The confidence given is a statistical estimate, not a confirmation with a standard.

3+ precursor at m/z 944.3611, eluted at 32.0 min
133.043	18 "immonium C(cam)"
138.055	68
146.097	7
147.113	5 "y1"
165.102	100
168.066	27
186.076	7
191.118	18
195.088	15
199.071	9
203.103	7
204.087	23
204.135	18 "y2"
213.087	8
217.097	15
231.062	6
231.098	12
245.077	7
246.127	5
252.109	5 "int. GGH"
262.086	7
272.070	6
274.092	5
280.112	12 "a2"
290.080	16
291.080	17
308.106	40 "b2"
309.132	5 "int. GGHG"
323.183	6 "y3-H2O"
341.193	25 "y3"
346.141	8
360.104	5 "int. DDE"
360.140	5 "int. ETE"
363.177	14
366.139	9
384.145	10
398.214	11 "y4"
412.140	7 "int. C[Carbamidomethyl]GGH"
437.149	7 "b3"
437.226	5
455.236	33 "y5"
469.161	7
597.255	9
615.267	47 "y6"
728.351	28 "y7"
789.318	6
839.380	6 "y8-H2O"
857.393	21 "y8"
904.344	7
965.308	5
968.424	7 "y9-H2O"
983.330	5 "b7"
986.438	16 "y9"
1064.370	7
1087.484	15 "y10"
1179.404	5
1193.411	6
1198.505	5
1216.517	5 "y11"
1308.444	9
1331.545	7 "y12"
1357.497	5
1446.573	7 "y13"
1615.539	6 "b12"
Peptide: FC[Carbamidomethyl]EC[Carbamidomethyl]DDREC[Carbamidomethyl]IDDETEEIC[Carbamidomethyl]GGHGK
Estimated confidence: 99%
Also possible: none close
Modified residues: carbamidomethylation on C2, carbamidomethylation on C4, carbamidomethylation on C9 and carbamidomethylation on C18; Precursor error: +1.4 ppm; Share of listed intensity explained: 43%; Backbone bonds with an ion: 16 of 22; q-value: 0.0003; Organism: Equus caballus; Precursor neutral mass: 2830.061 Da; Order taken from the database: F1-C2, C4-R7, E8-I10

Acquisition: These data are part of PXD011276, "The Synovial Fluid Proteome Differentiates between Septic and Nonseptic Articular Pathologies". The sample under study is from Equus caballus. Recorded for this sample: material: synovial fluid; health: osteochondrosis; extract: ProteoMiner low-abundance protein enrichment, on-bead tryptic digest. Digested with trypsin. Which instrument? Q Exactive.